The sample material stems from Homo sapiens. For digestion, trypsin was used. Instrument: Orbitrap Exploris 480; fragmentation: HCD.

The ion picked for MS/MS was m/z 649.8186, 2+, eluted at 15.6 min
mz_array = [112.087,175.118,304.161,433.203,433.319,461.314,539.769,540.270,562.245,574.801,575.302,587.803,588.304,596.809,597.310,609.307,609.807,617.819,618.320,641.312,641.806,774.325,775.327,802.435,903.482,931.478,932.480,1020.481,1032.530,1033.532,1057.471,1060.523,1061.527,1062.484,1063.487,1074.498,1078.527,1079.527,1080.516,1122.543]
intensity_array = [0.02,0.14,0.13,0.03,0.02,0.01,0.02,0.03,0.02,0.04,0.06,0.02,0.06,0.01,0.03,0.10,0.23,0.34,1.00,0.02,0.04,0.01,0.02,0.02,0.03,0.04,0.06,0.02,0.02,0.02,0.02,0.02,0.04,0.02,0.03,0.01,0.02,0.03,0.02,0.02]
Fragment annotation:
immonium R-NH3	112.087
y1	175.118
y2	304.161
y3	433.203
a1	433.319
b1	461.314
y4	562.245
p-CH4SO 2+	617.819
y6-CH4SO	774.325
b4-CH4SO	802.435
b5-CH4SO	931.478
b6-CH4SO	1060.523
Match: [TMTpro]-RM[Oxidation]EEEER
Certainty: probable
Other contenders: none found
Calculated monoisotopic mass: 1297.6257 Da; Precursor error: -2.4 ppm; Explained intensity: 28%; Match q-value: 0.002; Protein's organism: Homo sapiens; Measured neutral mass: 1297.623 Da; Order not fixed by the main ion series: M2-E3